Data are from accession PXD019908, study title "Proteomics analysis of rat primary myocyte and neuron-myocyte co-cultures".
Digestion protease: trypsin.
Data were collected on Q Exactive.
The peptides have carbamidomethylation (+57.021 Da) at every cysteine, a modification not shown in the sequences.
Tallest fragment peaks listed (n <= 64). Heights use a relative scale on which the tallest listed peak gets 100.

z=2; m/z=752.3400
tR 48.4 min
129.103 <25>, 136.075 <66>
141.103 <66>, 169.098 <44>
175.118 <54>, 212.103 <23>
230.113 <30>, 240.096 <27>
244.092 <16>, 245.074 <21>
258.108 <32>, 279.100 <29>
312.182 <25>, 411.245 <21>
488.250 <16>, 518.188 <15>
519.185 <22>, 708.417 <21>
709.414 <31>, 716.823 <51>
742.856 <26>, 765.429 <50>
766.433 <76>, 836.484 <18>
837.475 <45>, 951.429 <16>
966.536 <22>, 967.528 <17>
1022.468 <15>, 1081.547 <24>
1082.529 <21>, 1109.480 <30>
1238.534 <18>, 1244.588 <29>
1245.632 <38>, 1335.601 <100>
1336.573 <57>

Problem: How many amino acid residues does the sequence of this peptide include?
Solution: 14 residues long.

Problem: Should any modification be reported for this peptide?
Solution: No modifications to list.

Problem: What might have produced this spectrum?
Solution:
1. APPESADSLTEACR	99%

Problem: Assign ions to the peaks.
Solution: 141.103 -> a2, 169.098 -> b2, 175.118 -> y1, 716.823 -> y13++, 951.429 -> y8, 1022.468 -> y9, 1109.480 -> y10, 1238.534 -> y11, 1335.601 -> y12

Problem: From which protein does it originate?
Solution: Huntingtin interacting protein 1 (Hip1, A0ABK0LGQ7), residues 725 to 738.

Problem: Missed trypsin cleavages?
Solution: Zero.

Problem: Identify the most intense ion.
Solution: The peak at m/z 1335.601 belongs to y12, i.e. the last 12 residues (PESADSLTEACR), charge 1+.

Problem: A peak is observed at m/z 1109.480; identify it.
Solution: m/z: 1109.480 | Ion: y10 | Description: the last 10 residues (SADSLTEACR), charge 1+